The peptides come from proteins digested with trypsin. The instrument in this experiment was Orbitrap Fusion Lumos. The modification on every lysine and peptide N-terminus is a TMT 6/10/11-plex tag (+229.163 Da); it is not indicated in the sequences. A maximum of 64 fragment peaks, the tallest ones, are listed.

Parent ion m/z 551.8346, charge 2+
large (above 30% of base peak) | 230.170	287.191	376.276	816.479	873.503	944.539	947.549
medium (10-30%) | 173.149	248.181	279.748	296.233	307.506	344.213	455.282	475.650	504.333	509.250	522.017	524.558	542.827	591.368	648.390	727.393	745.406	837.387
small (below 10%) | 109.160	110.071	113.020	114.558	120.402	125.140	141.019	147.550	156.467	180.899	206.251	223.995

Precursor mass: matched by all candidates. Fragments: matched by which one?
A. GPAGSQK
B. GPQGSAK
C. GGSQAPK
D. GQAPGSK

Answer A: GPAGSQK.

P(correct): 98%
Peak annotations: 376.28 [y1] | 504.33 [y2] | 591.37 [y3] | 648.39 [y4] | 816.48 [y6] | 287.19 [b1] | 455.28 [b3] | 727.39 [b6] | 542.83 [precursor-H2O(2+)] | 230.17 [cleaved tag]